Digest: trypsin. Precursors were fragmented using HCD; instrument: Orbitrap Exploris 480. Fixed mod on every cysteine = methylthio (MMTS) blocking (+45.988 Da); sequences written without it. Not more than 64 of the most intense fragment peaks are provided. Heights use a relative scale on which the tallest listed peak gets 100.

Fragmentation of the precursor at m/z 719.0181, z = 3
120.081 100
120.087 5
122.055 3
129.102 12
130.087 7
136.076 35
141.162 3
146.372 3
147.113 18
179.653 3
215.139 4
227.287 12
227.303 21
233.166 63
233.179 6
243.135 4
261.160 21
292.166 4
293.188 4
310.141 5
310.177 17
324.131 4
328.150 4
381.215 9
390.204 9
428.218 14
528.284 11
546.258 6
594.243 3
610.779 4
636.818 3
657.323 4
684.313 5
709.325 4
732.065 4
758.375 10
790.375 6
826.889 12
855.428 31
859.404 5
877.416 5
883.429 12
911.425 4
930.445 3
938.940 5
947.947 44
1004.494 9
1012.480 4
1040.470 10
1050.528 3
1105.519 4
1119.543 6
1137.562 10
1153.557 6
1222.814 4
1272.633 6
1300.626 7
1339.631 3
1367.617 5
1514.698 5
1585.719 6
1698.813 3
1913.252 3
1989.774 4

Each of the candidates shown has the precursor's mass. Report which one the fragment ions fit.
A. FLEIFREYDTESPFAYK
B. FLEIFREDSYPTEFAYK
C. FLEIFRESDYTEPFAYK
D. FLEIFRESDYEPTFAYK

B
Matching b and y ions: 11 for A, 19 for B, 15 for C and 15 for D.

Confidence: firm
Peak annotations: 120.08 -> Imm-F, 129.10 -> y1-18, 130.09 -> y1-17, 136.08 -> Imm-Y, 147.11 -> y1, 215.14 -> LE-28 internal, 233.17 -> a2, 243.14 -> LE internal, 261.16 -> b2, 292.17 -> y2-18, 310.14 -> PTE-18 internal, 310.18 -> y2, 328.15 -> PTE internal, 381.22 -> y3, 390.20 -> b3, 428.22 -> y7^2, 528.28 -> y4, 546.26 -> PTEFA internal, 610.78 -> y10^2, 657.32 -> y5, 709.33 -> PTEFAY internal, 758.38 -> y6, 826.89 -> y13^2, 855.43 -> y7, 883.43 -> y14^2, 938.94 -> y15-18^2, 947.95 -> y15^2, 1004.49 -> y16^2, 1050.53 -> b8, 1105.52 -> y9, 1119.54 -> b9-18, 1137.56 -> b9, 1272.63 -> a10, 1300.63 -> b10